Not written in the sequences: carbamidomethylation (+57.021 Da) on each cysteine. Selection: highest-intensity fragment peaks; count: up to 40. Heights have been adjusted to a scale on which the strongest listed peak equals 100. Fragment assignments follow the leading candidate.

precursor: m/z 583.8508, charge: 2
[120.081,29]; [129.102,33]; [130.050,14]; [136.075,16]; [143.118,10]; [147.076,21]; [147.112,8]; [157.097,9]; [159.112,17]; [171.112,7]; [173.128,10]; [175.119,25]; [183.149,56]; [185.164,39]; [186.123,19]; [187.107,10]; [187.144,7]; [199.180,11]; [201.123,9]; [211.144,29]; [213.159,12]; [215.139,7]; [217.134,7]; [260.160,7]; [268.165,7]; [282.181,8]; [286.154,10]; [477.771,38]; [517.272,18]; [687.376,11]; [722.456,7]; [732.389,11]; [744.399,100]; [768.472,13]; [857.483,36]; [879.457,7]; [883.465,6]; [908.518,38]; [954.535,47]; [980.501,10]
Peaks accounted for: 175.119 -> y1 | 517.272 -> y5 | 687.376 -> y7 | 744.399 -> y8 | 857.483 -> y9 | 954.535 -> y10 | 477.771 -> y10^2 | 213.159 -> b2 | 185.164 -> a2 | 129.102 -> int. VG-CO | 143.118 -> int. LG-CO | 157.097 -> int. VG | 171.112 -> int. LG | 183.149 -> int. PL-CO | 211.144 -> int. PL | 268.165 -> int. PLG
Suggested sequence: IVPLGGLGEVGR 80%; or VIPLGGLGEVGR 15%
Measured neutral mass: 1165.687 Da

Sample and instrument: Recorded for this sample: organism: Homo sapiens; material: ancient dental calculus; protein fraction: insoluble (GuHCl). Proteins were subjected to digestion with trypsin.